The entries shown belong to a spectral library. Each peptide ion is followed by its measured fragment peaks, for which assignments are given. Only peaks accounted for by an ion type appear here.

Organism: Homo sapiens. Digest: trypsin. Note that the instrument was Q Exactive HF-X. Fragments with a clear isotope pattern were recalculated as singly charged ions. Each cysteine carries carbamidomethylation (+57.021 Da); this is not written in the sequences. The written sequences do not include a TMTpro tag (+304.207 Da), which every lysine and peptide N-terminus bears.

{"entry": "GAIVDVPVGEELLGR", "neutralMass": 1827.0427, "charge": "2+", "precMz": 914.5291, "mzs": [112.087, 158.092, 169.134, 175.119, 187.071, 197.129, 215.114, 232.140, 254.150, 305.214, 316.114, 328.198, 345.225, 362.236, 383.193, 405.278, 433.273, 458.309, 512.235, 518.363, 546.358, 587.351, 625.320, 645.427, 760.453, 773.415, 831.528, 859.522, 872.482, 952.511, 969.536, 1050.594, 1051.582, 1068.605, 1183.632, 1282.700, 1395.784, 1466.821, 1828.049], "intensities": [27, 34, 31, 132, 22, 28, 21, 34, 26, 68, 26, 21, 28, 103, 58, 53, 230, 134, 72, 56, 170, 127, 56, 89, 436, 51, 28, 255, 27, 56, 354, 41, 31, 1000, 142, 137, 70, 52, 766], "ion": ["Imm-R-NH3", "y1-NH3", "int VP-CO", "y1", "int GE", "int VP", "y2-NH3", "y2", "int PVG", "tag ion", "int GEE", "y3-NH3", "y3", "b1", "int PVGE", "a2", "b2", "y4", "int PVGEE", "a3", "b3", "y5", "int PVGEEL", "b4", "b5", "y7", "a6", "b6", "y8", "y9-NH3", "y9", "y10-H2O", "y10-NH3", "y10", "y11", "y12", "y13", "y14", "parent"]}
Match confidence: firm

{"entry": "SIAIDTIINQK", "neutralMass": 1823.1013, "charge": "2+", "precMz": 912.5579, "mzs": [305.214, 364.251, 392.247, 451.320, 477.336, 487.321, 505.331, 548.374, 562.352, 576.369, 579.380, 661.459, 676.398, 689.453, 693.420, 804.479, 806.507, 887.517, 905.528, 919.591, 990.618, 1000.601, 1018.612, 1020.639, 1131.694, 1135.666, 1245.738, 1248.749, 1319.787, 1373.808], "intensities": [543, 78, 666, 1000, 149, 75, 560, 121, 114, 875, 290, 73, 90, 437, 712, 858, 490, 245, 661, 126, 132, 332, 459, 266, 334, 217, 152, 94, 122, 76], "ion": ["tag ion", "a1", "b1", "y1", "a2", "b2-H2O", "b2", "a3", "y2-NH3", "b3", "y2", "a4", "y3-NH3", "b4", "y3", "b5", "y4", "b6-H2O", "b6", "y5", "a7", "b7-H2O", "b7", "y6", "b8", "y7", "b9", "y8", "y9", "b10"]}
Match confidence: firm

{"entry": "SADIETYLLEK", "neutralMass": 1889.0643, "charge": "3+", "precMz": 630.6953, "mzs": [136.076, 215.139, 237.123, 243.134, 249.160, 265.118, 277.155, 305.214, 392.247, 451.320, 463.284, 562.352, 578.311, 580.363, 691.396, 693.447, 806.533, 807.536, 820.438, 903.475, 904.479, 921.486, 1066.535, 1084.551], "intensities": [1000, 31, 54, 26, 30, 30, 52, 103, 47, 473, 39, 90, 658, 527, 523, 355, 51, 53, 468, 291, 334, 417, 37, 78], "ion": ["Imm-Y", "int IE-CO", "int TY-CO", "int IE", "int YL-CO", "int TY", "int YL", "tag ion", "b1", "y1", "b2", "y2-H2O", "b3", "y2", "b4", "y3", "y4", "y4 13C", "b5", "b6-H2O", "b6-H2O 13C", "b6", "b7-H2O", "b7"]}
Match confidence: firm

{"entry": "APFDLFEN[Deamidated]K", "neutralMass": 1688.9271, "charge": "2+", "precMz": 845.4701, "mzs": [120.081, 305.214, 348.256, 360.156, 376.252, 451.320, 473.240, 566.348, 592.380, 620.310, 620.374, 695.391, 735.400, 842.459, 848.484, 955.543, 995.551, 1070.571, 1124.596, 1239.620, 1314.691, 1689.940], "intensities": [274, 475, 423, 316, 1000, 735, 61, 168, 35, 36, 49, 165, 381, 191, 140, 228, 71, 58, 74, 121, 399, 260], "ion": ["Imm-F", "tag ion", "a1", "int PFD", "b1", "y1", "int PFDL", "y2", "a3", "int PFDLF", "b3", "y3", "b4", "y4", "b5", "y5", "b6", "y6", "b7", "b8", "y8", "parent"]}
Match confidence: firm

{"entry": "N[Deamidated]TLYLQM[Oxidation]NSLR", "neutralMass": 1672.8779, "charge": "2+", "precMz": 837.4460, "mzs": [136.076, 158.093, 175.119, 271.174, 288.203, 305.214, 420.242, 472.252, 489.279, 521.291, 572.314, 634.374, 700.374, 769.443, 797.438, 813.459, 910.523, 976.520, 1038.582, 1089.608, 1190.655, 1254.653, 1673.898], "intensities": [180, 365, 665, 103, 127, 407, 457, 89, 185, 201, 119, 354, 101, 125, 590, 172, 365, 205, 176, 102, 1000, 86, 275], "ion": ["Imm-Y", "y1-NH3", "y1", "y2-NH3", "y2", "tag ion", "b1", "y4-NH3", "y4", "b2", "y5-CH4SO", "b3", "y6-CH4SO", "a4", "b4", "y7-CH4SO", "b5", "y8-CH4SO", "b6", "y9-CH4SO", "y10-CH4SO", "y10", "parent"]}
Match confidence: firm